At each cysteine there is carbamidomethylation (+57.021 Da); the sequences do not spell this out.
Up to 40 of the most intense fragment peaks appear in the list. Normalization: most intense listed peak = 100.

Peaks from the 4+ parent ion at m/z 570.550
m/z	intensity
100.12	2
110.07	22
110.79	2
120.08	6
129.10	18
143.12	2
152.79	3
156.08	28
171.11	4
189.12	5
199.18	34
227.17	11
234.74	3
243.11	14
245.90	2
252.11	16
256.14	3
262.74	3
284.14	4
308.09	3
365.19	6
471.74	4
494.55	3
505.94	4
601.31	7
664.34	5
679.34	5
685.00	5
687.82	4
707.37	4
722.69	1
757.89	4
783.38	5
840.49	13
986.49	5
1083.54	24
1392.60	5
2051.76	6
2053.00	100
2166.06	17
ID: ILGGHLDAKGSFPWQAKMVSH
Reliability: fairly high
Lower-ranked matches: none in contention
Chemical formula: C104H159N29O27S
Calculated monoisotopic mass: 2278.1681 Da
Intensity explained: 73%
Cleavages seen: 8 of 20
Peak annotations: immonium H (110.07), immonium F (120.08), internal LG-CO (143.12), y1 (156.08), internal LG (171.11), a2 (199.18), b2 (227.17), y2 (243.11), internal GGH (252.11), internal PW-CO (256.14), internal PW (284.14), internal LGGH (365.19), y5 (601.31), y19+++ (685.00), y12++ (687.82), y20+++ (722.69), y7-NH3 (783.38), y8 (986.49), y9 (1083.54), y19 (2053.00)

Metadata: The biological source of the sample is Homo sapiens. The sample: material: blood plasma; extract: acetonitrile precipitation and HLB solid-phase extraction (peptides). Enzyme: none (no digestion step). The measurements were made on Q Exactive.